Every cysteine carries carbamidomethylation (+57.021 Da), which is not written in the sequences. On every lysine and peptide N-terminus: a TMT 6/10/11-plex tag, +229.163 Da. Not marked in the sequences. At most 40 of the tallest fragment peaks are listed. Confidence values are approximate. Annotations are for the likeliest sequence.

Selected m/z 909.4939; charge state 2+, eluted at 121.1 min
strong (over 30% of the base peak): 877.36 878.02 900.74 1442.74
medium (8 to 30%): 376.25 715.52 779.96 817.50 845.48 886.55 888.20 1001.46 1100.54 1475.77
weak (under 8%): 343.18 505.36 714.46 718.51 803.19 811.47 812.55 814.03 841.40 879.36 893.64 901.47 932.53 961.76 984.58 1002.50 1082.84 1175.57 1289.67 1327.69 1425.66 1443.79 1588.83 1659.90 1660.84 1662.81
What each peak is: y1 +K = 376.25, y4 +NLD = 718.51, y5 +V = 817.50, y6 +D = 932.53, y8 +NE = 1175.57, y9 +N = 1289.67, y10 +W = 1475.77, b1 +I = 343.18, b5 = 886.55, b6 +D = 1001.46, b7 +V = 1100.54, b9 +NL = 1327.69, b10 +D = 1442.74, b6-NH3 = 984.58, b10-NH3 = 1425.66, p-H2O++ = 900.74, b6 iso1 = 1002.50, b10 iso1 = 1443.79
Plausible peptides: {"IWNNEDVNLDK": 0.99}
Calculated monoisotopic mass: 1816.9725 Da
Mass error: +0.4 ppm
Intensity explained: 47%
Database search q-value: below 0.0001
Protein match: Nucleolar protein 11 (NOL11, Q9H8H0)
Neutral mass: 1816.973 Da

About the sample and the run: Taxonomy: Homo sapiens. Digestion protease: trypsin. Instrument: Orbitrap Fusion (fragmentation by CID). Expect fragment mass errors of up to 0.5 m/z.